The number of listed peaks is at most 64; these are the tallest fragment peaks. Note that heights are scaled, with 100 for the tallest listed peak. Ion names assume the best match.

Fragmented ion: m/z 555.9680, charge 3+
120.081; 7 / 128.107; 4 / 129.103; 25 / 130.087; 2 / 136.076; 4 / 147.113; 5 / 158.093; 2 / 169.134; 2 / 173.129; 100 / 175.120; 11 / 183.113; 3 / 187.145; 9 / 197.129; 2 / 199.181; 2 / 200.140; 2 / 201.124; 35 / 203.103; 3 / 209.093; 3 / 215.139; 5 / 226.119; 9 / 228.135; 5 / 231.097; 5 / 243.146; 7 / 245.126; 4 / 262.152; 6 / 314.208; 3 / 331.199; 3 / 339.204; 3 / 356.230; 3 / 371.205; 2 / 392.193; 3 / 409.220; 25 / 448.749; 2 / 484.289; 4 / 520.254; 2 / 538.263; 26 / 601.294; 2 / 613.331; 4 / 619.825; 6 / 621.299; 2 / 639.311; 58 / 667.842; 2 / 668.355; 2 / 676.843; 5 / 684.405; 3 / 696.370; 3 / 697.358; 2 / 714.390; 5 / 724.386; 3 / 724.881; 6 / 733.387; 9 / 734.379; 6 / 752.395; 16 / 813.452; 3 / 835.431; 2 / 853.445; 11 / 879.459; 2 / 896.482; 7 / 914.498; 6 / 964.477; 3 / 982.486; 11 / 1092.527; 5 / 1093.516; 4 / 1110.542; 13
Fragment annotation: 175.12 [y_1 +R], 262.15 [y_2 +S], 409.22 [y_3 +F], 538.26 [y_4 +E], 639.31 [y_5 +T], 752.40 [y_6 +L], 853.45 [y_7 +T], 982.49 [y_8 +E], 1110.54 [y_9 +Q], 619.83 [y_10^2 +K], 676.84 [y_11^2 +N], 733.39 [y_12^2 +L], 201.12 [b_2 +SL], 314.21 [b_3 +L], 684.41 [b_6 +NKQ], 813.45 [b_7 +E], 914.50 [b_8 +T], 158.09 [y_1-17], 245.13 [y_2-17], 392.19 [y_3-17], 520.25 [y_4-18], 621.30 [y_5-18], 734.38 [y_6-18], 835.43 [y_7-18], 964.48 [y_8-18], 1092.53 [y_9-18], 1093.52 [y_9-17], 667.84 [y_11-18^2], 724.39 [y_12-18^2], 724.88 [y_12-17^2], 183.11 [b_2-18], 896.48 [b_8-18], 448.75 [b_8-18^2], 173.13 [a_2], 187.15 [int(TL-28)], 197.13 [int(TL-18)], 200.14 [int(LN-28)], 203.10 [int(ET-28)], 215.14 [int(TL)], 228.14 [int(LN)], 231.10 [int(ET)], 243.15 [int(NK)], 356.23 [int(LNK)], 371.21 [int(NKQ)], 484.29 [int(LNKQ)], 120.08 [imm. F]
Candidates: {"SLLNKQETLTEFSR": "near certain"}
Molecular formula: C72H120N20O25; Calculated monoisotopic mass: 1664.8733 Da; Mass error: +5.3 ppm; Explained intensity: 85%; Cleavages seen: 12 of 13; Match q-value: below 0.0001; From protein: IQ calmodulin-binding motif-containing protein 1 (Iqcb1, Q8BP00); Organism: Mus musculus; Observed mass: 1664.882 Da

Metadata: The specimen is from Mus musculus. Protease used: trypsin. These are HCD spectra acquired on Q Exactive Plus.